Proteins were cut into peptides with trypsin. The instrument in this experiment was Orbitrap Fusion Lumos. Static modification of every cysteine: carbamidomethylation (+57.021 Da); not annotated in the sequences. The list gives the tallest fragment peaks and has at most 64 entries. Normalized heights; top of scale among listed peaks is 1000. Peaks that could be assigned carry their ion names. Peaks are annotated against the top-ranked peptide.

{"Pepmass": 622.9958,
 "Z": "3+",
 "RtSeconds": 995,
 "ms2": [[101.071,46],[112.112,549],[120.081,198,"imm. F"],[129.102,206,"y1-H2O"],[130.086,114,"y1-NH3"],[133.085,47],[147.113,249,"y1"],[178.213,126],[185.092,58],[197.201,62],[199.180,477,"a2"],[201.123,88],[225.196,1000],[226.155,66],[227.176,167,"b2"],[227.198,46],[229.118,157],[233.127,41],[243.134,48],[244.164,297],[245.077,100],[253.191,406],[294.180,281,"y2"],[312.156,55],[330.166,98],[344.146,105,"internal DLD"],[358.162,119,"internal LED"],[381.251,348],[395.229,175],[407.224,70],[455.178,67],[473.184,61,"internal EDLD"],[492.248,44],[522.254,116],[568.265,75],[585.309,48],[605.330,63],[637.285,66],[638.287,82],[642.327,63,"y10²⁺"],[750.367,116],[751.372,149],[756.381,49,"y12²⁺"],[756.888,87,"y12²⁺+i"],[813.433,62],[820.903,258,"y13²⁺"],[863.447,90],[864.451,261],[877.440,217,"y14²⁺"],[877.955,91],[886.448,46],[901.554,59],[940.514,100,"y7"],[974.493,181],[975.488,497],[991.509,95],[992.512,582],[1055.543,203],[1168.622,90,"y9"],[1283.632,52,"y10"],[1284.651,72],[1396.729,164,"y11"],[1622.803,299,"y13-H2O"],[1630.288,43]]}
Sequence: ILEDLDLDKFEELFK
Estimated confidence: 0.99
Modifications: none
Calculated mass: 1865.9662 Da
Error: -0.4 ppm
Intensity explained: 32%
Cleavages seen: 9 of 14
Neutral mass: 1865.966 Da